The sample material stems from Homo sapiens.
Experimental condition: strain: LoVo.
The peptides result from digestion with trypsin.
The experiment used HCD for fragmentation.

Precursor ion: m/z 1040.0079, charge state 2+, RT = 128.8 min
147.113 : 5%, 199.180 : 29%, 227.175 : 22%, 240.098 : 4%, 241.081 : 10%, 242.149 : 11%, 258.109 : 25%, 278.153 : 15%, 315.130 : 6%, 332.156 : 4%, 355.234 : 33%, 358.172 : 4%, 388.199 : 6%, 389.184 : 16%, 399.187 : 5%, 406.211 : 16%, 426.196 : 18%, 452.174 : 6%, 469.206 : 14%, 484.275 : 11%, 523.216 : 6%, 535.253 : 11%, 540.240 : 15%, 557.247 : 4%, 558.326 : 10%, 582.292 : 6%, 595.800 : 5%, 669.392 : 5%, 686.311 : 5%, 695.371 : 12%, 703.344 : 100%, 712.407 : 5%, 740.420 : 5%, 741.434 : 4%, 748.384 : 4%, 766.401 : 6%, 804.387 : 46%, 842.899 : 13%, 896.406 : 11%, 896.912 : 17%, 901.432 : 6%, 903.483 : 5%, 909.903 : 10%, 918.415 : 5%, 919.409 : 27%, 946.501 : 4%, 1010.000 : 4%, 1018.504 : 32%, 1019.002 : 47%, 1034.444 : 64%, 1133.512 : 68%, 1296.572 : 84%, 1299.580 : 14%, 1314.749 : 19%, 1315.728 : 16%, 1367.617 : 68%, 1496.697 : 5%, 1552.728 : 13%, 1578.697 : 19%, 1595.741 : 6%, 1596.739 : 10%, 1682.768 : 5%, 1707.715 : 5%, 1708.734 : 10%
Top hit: LIQEGK[+43.0058]AYVDDTPAEQMK [99%]
Calculated mass: 2077.9990 Da; Backbone bonds with an ion: 14 of 17; From protein: Bifunctional glutamate/proline--tRNA ligase (EPRS1, P07814); Residues: 283-300; Taxon: Homo sapiens; Measured neutral mass: 2078.001 Da; Residues the ladder does not order: G5-K6, P13-A14
Peak identities: 147.113 is y1 | 199.180 is a2 | 227.175 is b2 | 240.098 is int. QE-H2O | 242.149 is int. IQ | 258.109 is int. QE | 278.153 is y2 | 315.130 is int. QEG | 355.234 is b3 | 358.172 is int. EGK[+43.0058] | 388.199 is y3-H2O | 389.184 is y3-NH3 | 399.187 is int. TPAE | 406.211 is y3 | 426.196 is int. PAEQ | 484.275 is b4 | 535.253 is y4 | 686.311 is y6-NH3 | 695.371 is b6-NH3 | 703.344 is y6 | 766.401 is b7-NH3 | 804.387 is y7 | 901.432 is b16++ | 918.415 is y16-NH3++ | 919.409 is y8 | 946.501 is b8 | 1034.444 is y9 | 1133.512 is y10 | 1296.572 is y11 | 1367.617 is y12 | 1578.697 is y14-NH3 | 1595.741 is y14 | 1596.739 is y14 iso1